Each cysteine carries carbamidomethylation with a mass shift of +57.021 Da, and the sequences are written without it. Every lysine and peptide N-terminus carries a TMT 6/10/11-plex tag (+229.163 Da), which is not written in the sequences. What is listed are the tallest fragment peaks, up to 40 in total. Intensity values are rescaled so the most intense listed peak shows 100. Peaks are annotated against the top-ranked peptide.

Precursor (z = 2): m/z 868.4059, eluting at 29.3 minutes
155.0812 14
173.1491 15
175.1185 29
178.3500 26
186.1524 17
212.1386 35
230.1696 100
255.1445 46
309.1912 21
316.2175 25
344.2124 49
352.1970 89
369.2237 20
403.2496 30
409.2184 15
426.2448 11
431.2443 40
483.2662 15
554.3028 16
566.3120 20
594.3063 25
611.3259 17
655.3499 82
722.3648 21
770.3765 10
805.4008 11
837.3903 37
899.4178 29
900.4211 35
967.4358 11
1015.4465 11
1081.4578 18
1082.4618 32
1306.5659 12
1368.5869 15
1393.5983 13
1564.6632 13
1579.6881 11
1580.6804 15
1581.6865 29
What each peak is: y(1) = 175.1185, y(3) = 369.2237, y(4) = 426.2448, y(5) = 483.2662, y(6) = 554.3028, y(7) = 655.3499, y(8) = 770.3765, y(9) = 899.4178, b(1) = 344.2124, b(2) = 431.2443, b(3) = 594.3063, b(4) = 722.3648, b(5) = 837.3903, b(7) = 1081.4578, y(2)-NH3 = 255.1445, y(3)-NH3 = 352.1970, y(4)-NH3 = 409.2184, a(1) = 316.2175, a(2) = 403.2496, a(3) = 566.3120, internal GP = 155.0812, cleaved tag = 230.1696
Candidate: NSYQDEDTAGGPPR (0.99)
Theoretical neutral mass: 1734.8012 Da
Precursor error: -2.3 ppm
Share of listed intensity explained: 69%
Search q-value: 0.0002
Organism: Homo sapiens
Measured neutral mass: 1734.797 Da
Residues whose order the peaks leave open: none

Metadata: Organisms in this study: Homo sapiens and Mus musculus. Conditions of this sample: material: patient-derived xenograft tumor; clinical group: ER-positive breast cancer; fraction: 04. Digestion protease: trypsin. Instrument = LTQ Orbitrap; fragmentation = HCD.